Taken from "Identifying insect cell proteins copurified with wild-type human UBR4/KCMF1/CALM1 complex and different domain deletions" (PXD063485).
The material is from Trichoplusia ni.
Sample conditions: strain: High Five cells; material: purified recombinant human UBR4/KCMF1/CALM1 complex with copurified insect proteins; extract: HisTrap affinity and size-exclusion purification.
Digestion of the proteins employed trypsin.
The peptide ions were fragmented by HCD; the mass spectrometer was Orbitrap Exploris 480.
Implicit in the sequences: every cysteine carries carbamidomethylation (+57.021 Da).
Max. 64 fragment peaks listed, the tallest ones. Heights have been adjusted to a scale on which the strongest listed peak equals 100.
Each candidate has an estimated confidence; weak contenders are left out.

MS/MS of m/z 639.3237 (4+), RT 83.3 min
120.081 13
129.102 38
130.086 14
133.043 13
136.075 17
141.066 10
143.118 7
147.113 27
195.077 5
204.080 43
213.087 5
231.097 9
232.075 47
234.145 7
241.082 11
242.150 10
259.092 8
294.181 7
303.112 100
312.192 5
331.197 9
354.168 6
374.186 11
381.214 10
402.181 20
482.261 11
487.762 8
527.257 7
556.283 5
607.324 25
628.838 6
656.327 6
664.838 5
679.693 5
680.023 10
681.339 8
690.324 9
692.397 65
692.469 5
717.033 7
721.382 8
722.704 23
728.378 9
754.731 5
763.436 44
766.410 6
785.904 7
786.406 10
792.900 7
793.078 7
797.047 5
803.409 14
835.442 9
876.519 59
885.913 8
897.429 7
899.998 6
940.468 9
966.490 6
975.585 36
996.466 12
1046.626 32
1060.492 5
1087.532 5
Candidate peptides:
1) EELQEQKVELQLFHLYHNEK [probable]
Modifications: none | Precursor mass error: -8.1 ppm | Matched intensity: 25% | Neutral mass: 2553.266 Da | Residues whose order the peaks leave open: Q4-K7, Q11-L12, H17-E19
Assignments:
120.081: Imm-F
129.102: y1-18
130.086: y1-17
136.075: Imm-Y
147.113: y1
231.097: a2
241.082: b2-18
259.092: b2
354.168: b3-18
527.257: y4
656.327: y10-17^2
664.838: y10^2
690.324: y5
721.382: y11^2
728.378: y17^3
785.904: y12^2
786.406: y12^2 isotope
803.409: y6
835.442: y13^2
940.468: y7
966.490: b8-18
1087.532: y8